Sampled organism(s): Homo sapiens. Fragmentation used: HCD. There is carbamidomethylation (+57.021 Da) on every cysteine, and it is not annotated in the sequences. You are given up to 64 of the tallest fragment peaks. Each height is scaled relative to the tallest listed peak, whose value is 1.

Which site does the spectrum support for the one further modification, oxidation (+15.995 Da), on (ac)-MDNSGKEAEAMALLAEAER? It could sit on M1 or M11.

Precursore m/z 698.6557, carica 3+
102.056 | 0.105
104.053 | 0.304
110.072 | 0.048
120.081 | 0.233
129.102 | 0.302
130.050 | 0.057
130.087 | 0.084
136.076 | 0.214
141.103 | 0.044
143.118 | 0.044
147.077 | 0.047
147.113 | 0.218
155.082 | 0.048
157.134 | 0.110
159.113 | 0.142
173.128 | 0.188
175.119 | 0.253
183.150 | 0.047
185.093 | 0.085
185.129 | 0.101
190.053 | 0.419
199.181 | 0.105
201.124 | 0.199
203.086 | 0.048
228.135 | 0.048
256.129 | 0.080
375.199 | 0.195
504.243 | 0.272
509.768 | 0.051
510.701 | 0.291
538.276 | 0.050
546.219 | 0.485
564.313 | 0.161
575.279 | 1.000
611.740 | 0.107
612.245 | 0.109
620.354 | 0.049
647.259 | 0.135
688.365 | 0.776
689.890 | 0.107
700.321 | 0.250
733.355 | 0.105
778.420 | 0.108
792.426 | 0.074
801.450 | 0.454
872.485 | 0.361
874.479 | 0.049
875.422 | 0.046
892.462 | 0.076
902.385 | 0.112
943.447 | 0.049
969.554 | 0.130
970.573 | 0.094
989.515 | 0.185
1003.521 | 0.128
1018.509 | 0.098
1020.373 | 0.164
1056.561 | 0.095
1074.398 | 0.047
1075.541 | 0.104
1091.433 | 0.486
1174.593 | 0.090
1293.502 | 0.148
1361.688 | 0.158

M1 accounts for b1 at 190.053, b10^2 at 546.219 and b10 at 1091.433, which M11 cannot do. The answer is M1, corresponding to (ac)-M(ox)DNSGKEAEAMALLAEAER.

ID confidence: very high, 99%
Explained peaks:
102.056 → immonium E
104.053 → immonium M
157.134 → internal AL-CO
175.119 → y1
185.129 → internal AL
190.053 → b1
203.086 → internal AM
375.199 → y3
504.243 → y4
510.701 → b9^2
546.219 → b10^2
575.279 → y5
611.740 → b11^2
612.245 → b11^2 M+1
647.259 → b12^2
688.365 → y6
801.450 → y7
872.485 → y8
1003.521 → y9
1056.561 → y10-H2O
1074.398 → b10-NH3
1091.433 → b10
1293.502 → b12